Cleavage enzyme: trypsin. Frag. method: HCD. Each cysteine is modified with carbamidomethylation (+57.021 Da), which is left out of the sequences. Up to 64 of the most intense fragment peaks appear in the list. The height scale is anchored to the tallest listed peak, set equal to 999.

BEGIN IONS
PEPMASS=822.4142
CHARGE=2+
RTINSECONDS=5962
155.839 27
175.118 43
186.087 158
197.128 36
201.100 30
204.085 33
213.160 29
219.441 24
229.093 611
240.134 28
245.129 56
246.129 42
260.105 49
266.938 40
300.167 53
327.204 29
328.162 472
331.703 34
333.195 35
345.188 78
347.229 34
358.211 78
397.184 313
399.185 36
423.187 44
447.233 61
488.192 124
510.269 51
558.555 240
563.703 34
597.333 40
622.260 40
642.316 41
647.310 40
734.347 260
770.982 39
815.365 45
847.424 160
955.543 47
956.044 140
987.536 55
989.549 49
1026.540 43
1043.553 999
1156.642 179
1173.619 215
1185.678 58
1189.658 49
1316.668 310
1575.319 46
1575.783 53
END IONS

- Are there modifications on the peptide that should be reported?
  Yes. Modification(s): carbamylation on the N-terminus.

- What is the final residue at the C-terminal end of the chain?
  That is lysine (K).

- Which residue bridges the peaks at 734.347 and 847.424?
  Gap 113.077: leucine or isoleucine (L/I), residue mass 113.084.

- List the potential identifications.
  (+43.01)-GQVCLPVISAENWK
Reliability: 0.99

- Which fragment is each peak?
  1043.553 y9, 229.093 b2, 328.162 b3, 1316.668 y11, 734.347 y6, 1156.642 y10, 847.424 y7, 488.192 b4, 447.233 y3, 300.167 a3, 260.105 int. VC, 1026.540 y9-NH3, 647.310 y5, 197.128 int. PV, 333.195 y2, 201.100 a2, 213.160 int. VI

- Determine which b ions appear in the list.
  b2, b3 and b4.

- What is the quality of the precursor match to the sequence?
  The error is +0.1 ppm, given a calculated m/z of 822.4141.

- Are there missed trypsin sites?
  Count: 0.